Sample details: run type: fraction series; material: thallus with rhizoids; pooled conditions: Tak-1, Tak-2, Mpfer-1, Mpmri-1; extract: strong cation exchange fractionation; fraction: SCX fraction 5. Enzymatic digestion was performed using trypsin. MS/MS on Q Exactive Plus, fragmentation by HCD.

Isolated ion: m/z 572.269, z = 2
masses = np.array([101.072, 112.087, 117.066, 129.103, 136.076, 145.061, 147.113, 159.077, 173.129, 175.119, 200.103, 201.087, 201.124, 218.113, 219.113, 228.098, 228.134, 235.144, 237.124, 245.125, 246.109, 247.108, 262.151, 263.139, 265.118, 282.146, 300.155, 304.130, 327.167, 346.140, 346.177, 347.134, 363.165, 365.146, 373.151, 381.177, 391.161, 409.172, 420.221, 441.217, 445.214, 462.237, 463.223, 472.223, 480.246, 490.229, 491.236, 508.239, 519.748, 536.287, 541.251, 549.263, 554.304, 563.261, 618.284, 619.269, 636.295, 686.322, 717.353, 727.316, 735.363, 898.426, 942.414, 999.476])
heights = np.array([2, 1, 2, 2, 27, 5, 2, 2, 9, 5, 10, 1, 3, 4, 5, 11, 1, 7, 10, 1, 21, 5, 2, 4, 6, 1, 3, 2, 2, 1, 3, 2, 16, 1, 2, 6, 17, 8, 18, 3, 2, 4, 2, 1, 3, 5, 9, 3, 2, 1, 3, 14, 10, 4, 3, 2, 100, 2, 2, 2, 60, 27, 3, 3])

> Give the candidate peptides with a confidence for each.
SGTYVSEGTSR
Confidence: 99%
Next best: none in contention

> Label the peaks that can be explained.
imm(R-NH3)	112.09
a_2	117.07
imm(Y)	136.08
b_2	145.06
int. GT	159.08
y_1	175.12
a_3	218.11
b_3-H2O	228.10
int. YV-CO	235.14
int. TY-CO	237.12
y_2-NH3	245.13
b_3	246.11
int. TY-H2O	247.11
y_2	262.15
int. YV	263.14
int. TY	265.12
a_4	381.18
b_4-H2O	391.16
b_4	409.17
y_4	420.22
a_5	480.25
b_5-H2O	490.23
y_9-H2O 2+	491.24
b_5	508.24
y_10-H2O 2+	519.75
y_5	549.26
parent-H2O 2+	563.26
y_6-H2O	618.28
y_6-NH3	619.27
y_6	636.30
y_7-H2O	717.35
y_7	735.36
y_8	898.43
y_9	999.48

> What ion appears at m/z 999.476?
For m/z 999.476, the assignment is y_9: the last 9 residues (TYVSEGTSR), charge 1+.

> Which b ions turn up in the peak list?
b2, b3, b4 and b5.

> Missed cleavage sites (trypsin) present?
Missed cleavages: none.

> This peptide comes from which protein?
Glycoside hydrolase family 19 catalytic domain-containing protein (Mp_5g02510, A0AAF6BE78), residues 284 to 294; the same sequence is also encoded elsewhere (other genes: 2).